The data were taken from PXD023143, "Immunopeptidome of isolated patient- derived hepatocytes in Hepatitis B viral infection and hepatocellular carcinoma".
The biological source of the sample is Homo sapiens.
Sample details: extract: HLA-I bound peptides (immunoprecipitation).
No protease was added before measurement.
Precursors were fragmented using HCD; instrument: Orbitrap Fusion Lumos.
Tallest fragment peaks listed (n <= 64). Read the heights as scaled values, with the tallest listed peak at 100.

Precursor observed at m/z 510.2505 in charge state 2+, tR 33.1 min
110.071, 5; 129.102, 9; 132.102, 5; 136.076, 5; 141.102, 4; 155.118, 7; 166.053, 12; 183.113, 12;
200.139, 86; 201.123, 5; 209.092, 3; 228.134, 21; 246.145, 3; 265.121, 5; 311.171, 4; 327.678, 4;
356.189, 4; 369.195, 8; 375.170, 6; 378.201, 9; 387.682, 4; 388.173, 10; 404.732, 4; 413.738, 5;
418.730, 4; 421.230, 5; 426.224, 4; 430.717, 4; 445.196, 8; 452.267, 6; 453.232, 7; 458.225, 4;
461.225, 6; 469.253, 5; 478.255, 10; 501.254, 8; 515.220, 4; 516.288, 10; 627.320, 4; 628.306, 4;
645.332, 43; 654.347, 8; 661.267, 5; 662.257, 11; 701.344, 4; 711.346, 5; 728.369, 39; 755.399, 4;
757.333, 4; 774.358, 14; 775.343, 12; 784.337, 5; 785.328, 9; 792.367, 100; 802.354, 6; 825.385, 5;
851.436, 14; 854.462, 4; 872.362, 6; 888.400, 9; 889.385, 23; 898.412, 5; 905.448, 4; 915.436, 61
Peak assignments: y1 = 132.102; a2 = 200.139; b2 = 228.134; y2 = 246.145; b3-CH4SO = 311.171; b3 = 375.170; b6^2+ = 387.682; y6-NH3^2+ = 388.173; y7-CH4SO^2+ = 421.230; y7^2+ = 453.232; p-CH4SO^2+ = 478.255; y4 = 516.288; y5-H2O = 627.320; y5-NH3 = 628.306; y5 = 645.332; y6-CH4SO = 728.369; b6-NH3 = 757.333; b6 = 774.358; y6-NH3 = 775.343; y6 = 792.367; b7 = 888.400; y7 = 905.448
Rank 1: NLM(ox)ERNNL (99%)
PTMs: oxidation on M3; Molecular formula: C40H70N14O15S; Theoretical neutral mass: 1018.4866 Da; Precursor mass error: -0.1 ppm; Matched intensity: 55%; Cleavages seen: 6 of 7; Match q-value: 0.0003; Source protein: Hydroxymethylglutaryl-CoA synthase, cytoplasmic (HMGCS1, Q01581); Taxon: Homo sapiens; Precursor neutral mass: 1018.486 Da